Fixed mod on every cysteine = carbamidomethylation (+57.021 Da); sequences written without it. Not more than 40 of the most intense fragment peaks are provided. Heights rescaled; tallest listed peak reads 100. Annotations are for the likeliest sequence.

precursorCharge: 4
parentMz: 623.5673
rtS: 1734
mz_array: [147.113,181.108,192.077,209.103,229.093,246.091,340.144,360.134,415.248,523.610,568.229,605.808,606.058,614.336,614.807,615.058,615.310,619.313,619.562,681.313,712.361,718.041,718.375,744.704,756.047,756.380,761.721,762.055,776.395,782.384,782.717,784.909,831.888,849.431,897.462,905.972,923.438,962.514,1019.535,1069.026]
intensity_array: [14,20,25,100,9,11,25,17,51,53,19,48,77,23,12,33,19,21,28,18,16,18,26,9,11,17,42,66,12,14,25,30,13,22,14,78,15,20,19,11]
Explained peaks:
* 147.113 = y1
* 415.248 = y7^2+
* 784.909 = y14^2+
* 523.610 = y14^3+
* 849.431 = y15^2+
* 905.972 = y16^2+
* 962.514 = y17^2+
* 1019.535 = y18^2+
* 718.041 = y19^3+
* 761.721 = y20^3+
* 605.808 = y21^4+
* 209.103 = b2
* 340.144 = b3
* 568.229 = b5
* 681.313 = b6
* 923.438 = b8
* 831.888 = b15^2+
* 782.384 = b21^3+
* 897.462 = y16-NH3^2+
* 181.108 = a2
* 619.313 = prec-NH3^4+
* 229.093 = internal-NN
* 246.091 = internal-MN
* 360.134 = internal-MNN
* 606.058 = y21^4+ isotope
* 619.562 = prec-NH3^4+ isotope
* 718.375 = y19^3+ isotope
* 762.055 = y20^3+ isotope
* 782.717 = b21^3+ isotope
Shortlist:
* AHMNNIIEPRGEQGDGLRELNK (prob. 90%)
PTMs: none
Formula: C103H171N35O35S
Explained intensity: 83%
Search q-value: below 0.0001
Source protein: Spindle and centriole-associated protein 1 (SPICE1, Q8N0Z3)
Residues: 684-705
Residues whose order the peaks leave open: P9-D15, G16-N21

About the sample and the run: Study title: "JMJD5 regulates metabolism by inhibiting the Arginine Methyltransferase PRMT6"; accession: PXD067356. Species in the dataset: Homo sapiens and Mus musculus. Sample conditions: genotype: JMJD5 catalytically dead mutant. The peptides result from digestion with trypsin. Fragmentation: HCD; instrument: Orbitrap Fusion Lumos.